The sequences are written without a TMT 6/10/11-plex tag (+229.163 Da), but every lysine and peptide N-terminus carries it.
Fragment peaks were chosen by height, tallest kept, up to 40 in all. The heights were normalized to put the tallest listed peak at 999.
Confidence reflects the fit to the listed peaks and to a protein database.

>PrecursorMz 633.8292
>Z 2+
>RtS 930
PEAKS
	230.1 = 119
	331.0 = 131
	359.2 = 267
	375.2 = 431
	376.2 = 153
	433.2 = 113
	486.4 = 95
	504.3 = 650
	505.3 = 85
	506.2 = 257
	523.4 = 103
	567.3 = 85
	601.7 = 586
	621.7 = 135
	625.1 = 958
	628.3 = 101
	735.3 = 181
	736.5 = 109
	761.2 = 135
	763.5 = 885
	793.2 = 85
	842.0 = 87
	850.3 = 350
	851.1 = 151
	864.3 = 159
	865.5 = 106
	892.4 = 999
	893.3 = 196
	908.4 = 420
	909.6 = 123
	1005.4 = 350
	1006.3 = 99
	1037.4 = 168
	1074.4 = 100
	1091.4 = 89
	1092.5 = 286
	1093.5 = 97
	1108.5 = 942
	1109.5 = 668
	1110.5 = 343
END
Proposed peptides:
* EFQEELSR, probability 0.99
PTMs: only the fixed ones; Formula: C52[13C]4H88N13[15N]O19; Intensity explained: 61%; Backbone bonds with an ion: 6 of 7; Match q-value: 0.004; Protein: Centromere protein F (CENPF, P49454); Position in protein: 395-402; Observed mass: 1265.644 Da; Residues the ladder does not order: Q3-E4
Fragment ions:
| m/z | ion |
|---|---|
| 331.0 | a1 |
| 359.2 | b1 |
| 375.2 | y3 |
| 376.2 | y3 13C |
| 504.3 | y4 |
| 505.3 | y4 13C |
| 506.2 | b2 |
| 625.1 | precursor-18^2 |
| 735.3 | a4 |
| 761.2 | y6 |
| 763.5 | b4 |
| 864.3 | a5 |
| 892.4 | b5 |
| 893.3 | b5 13C |
| 908.4 | y7 |
| 909.6 | y7 13C |
| 1005.4 | b6 |
| 1006.3 | b6 13C |
| 1074.4 | b7-18 |
| 1092.5 | b7 |
| 1093.5 | b7 13C |

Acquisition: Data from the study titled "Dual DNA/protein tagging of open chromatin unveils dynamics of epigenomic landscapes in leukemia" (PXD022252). The analysed material came from Homo sapiens. Peptides were produced with trypsin as the protease. Measured on LTQ Orbitrap (CID). Fragment tolerance: 0.5 m/z.